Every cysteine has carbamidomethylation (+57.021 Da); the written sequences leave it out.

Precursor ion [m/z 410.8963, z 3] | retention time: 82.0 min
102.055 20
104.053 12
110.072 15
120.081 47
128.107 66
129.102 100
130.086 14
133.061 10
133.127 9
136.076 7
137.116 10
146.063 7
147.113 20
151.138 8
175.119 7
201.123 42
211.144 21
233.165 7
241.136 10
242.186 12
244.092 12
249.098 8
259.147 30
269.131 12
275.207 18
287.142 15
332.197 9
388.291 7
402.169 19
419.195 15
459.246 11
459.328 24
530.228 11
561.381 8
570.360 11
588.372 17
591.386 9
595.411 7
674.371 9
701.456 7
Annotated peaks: y1 at 147.113, y2 at 275.207, y3 at 388.291, y4 at 459.328, y5 at 588.372, y6 at 701.456, b2 at 287.142, b3 at 402.169, b4 at 530.228, y1-H2O at 129.102, y1-NH3 at 130.086, y5-H2O at 570.360, b2-H2O at 269.131, a1 at 128.107, a2 at 259.147, int. LK at 242.186, int. DQ at 244.092, E immonium at 102.055, M immonium at 104.053
Call: (ac)-LMDQLEALKK
Estimated confidence: almost certain
Chemical formula: C54H95N13O17S
Calculated monoisotopic mass: 1229.6690 Da
Error: -1.5 ppm
Backbone bonds with an ion: 8 of 9
From protein: Vacuolar protein sorting-associated protein VTA1 homolog (VTA1, Q9NP79)
Organism: Homo sapiens

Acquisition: Sample species: Homo sapiens. Triple SILAC (Lys0/Arg0, Lys4/Arg6, Lys8/Arg10) labelling; phosphopeptides enriched by SCX fractionation with TiO2 or by phosphotyrosine immunoprecipitation; proteome fractionated into 10 fractions; TrkA interactome pull-down; LC-MS/MS on Q Exactive. Sample conditions: strain: SH-SY5Y; material: cells; genotype: tetracycline-inducible TrkA expression, induced; treatment: NGF, unstimulated control (SILAC mix); method: Q Exactive, triple SILAC labelling; extract: whole proteome, fractionated; silac time points: 0, 24, 48 h; fraction: F8. Proteins were proteolysed with trypsin. For these spectra the fragmentation method was HCD.